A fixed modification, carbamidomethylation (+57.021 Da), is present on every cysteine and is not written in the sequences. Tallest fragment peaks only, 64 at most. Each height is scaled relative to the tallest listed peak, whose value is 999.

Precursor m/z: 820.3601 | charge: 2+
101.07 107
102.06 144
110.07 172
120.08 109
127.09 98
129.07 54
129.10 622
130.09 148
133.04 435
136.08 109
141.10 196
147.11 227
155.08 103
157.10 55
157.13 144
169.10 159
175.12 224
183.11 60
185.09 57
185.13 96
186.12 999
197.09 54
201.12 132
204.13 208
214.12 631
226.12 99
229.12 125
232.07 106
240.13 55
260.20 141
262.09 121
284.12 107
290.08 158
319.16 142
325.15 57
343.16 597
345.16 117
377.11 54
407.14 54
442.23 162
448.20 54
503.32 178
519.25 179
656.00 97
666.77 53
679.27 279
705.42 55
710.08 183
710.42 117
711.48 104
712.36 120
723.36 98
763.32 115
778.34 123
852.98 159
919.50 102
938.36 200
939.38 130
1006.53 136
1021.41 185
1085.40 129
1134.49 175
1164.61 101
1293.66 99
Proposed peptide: NVEVIM[Oxidation]CVCAEDGK
ID confidence: almost certain
Other contenders: none
From protein: Dedicator of cytokinesis protein 2 (DOCK2, Q92608); Location: 445-458; Protein's organism: Homo sapiens; Observed mass: 1638.706 Da
What each peak is:
y1 147.11
y2 204.13
y3 319.16
y4 448.20
y5 519.25
y6 679.27
y7 778.34
y8 938.36
y9 1085.40
b2 214.12
b3 343.16
b4 442.23
y1-H2O 129.10
y1-NH3 130.09
y9-CH4SO 1021.41
y10-CH4SO 1134.49
b2-NH3 197.09
b3-H2O 325.15
a2 186.12
int. M[Oxidation]CV 407.14
immonium E 102.06
immonium C(cam) 133.04

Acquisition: The sample was prepared from Homo sapiens. Sample details: material: peripheral blood mononuclear cells; treatment: untreated control; extract: cytoplasmic proteins; method: LC-MS/MS, Q Exactive. Protease for the digest: trypsin. Fragmentation: HCD.